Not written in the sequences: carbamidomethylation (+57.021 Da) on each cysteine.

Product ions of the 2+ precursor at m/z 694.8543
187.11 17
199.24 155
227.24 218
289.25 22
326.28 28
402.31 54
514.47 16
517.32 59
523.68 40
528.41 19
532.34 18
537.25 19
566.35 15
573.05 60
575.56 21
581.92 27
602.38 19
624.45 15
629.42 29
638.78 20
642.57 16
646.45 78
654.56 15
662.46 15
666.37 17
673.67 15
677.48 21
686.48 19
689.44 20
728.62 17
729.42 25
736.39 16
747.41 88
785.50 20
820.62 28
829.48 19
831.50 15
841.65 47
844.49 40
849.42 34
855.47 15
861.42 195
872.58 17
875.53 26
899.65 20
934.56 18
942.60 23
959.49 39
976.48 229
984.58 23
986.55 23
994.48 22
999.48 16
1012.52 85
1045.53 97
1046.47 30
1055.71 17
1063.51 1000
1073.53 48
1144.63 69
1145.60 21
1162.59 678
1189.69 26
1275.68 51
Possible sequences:
  LLVSDNTEDLNR (confidence 0.99)
Modified residues: none; Chemical formula: C57H97N17O23; Monoisotopic mass: 1387.6943 Da; Matched intensity: 73%; Bonds covered: 10 of 11; Observed mass: 1387.694 Da; Stretches of unproven order: N11-R12
Fragment matches:
m/z 289.25: y(2)
m/z 402.31: y(3)
m/z 517.32: y(4)
m/z 646.45: y(5)
m/z 747.41: y(6)
m/z 861.42: y(7)
m/z 976.48: y(8)
m/z 1063.51: y(9)
m/z 1162.59: y(10)
m/z 581.92: y(10)^2+
m/z 1275.68: y(11)
m/z 227.24: b(2)
m/z 326.28: b(3)
m/z 729.42: y(6)-H2O
m/z 1045.53: y(9)-H2O
m/z 1144.63: y(10)-H2O
m/z 199.24: a(2)

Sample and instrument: The proteins underwent trypsin digestion. Mass spectrometer: Orbitrap Fusion Lumos. MS2 resolution: low (0.5 m/z tolerance).